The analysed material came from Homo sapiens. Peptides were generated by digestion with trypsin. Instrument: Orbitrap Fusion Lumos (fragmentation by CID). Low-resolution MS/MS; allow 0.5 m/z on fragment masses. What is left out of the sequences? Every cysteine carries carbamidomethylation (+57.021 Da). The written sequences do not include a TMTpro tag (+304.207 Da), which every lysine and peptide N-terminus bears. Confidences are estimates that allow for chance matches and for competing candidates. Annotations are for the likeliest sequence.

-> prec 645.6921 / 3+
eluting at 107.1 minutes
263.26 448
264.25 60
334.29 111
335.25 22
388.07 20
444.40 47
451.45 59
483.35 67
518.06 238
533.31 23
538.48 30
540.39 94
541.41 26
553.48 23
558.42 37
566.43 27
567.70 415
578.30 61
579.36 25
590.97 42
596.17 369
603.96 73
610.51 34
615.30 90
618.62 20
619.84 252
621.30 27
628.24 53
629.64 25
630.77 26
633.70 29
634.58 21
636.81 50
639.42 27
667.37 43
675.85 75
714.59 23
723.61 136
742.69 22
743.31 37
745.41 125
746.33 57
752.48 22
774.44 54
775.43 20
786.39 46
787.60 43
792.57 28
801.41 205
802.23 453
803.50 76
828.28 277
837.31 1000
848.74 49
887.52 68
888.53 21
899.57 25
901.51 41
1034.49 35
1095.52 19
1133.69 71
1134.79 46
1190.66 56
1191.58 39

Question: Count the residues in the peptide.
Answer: The peptide is 17 residues long.

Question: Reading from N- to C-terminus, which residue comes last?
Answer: It is phenylalanine (F).

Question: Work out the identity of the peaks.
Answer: 263.26 (y_2); 334.29 (y_3); 518.06 (b_7++); 567.70 (b_8++); 578.30 (b_3); 579.36 (b_3 iso1); 596.17 (b_9++); 723.61 (b_12++); 745.41 (y_8); 746.33 (y_8 iso1); 774.44 (b_5); 775.43 (b_5 iso1); 801.41 (b_14++); 828.28 (b_15-H2O++); 837.31 (b_15++); 887.52 (b_6); 888.53 (b_6 iso1); 901.51 (y_10); 1034.49 (b_7); 1133.69 (b_8); 1134.79 (b_8 iso1); 1190.66 (b_9); 1191.58 (b_9 iso1)

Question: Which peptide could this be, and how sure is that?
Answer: ATTPVIM[+15.9949]VGPGTGVAPF (high, 99%)